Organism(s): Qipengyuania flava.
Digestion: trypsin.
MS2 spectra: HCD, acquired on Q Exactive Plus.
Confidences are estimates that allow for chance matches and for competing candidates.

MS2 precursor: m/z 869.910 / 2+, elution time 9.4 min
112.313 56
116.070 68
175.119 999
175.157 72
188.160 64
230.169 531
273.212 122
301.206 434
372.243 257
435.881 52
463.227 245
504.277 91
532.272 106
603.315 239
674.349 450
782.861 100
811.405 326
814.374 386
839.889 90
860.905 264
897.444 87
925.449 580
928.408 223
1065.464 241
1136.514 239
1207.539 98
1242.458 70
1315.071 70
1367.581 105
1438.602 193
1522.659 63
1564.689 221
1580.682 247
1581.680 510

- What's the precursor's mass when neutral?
  That works out to 1737.805 Da: (m/z − 1.00728) × 2.

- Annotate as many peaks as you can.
    175.119 y1
  814.374 y6
  928.408 y7
  1065.464 y8
  1136.514 y9
  1207.539 y10
  1367.581 y11
  1438.602 y12
  301.206 b1
  372.243 b2
  532.272 b3
  603.315 b4
  674.349 b5
  811.405 b6
  925.449 b7
  463.227 b7++
  1564.689 b12
  782.861 b12++
  273.212 a1
  504.277 a3
  860.905 prec-H2O++
  230.169 whole tag

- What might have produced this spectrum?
  (+229.16)-AAC(+57.02)AAHNPTYYDR (confidence 99%)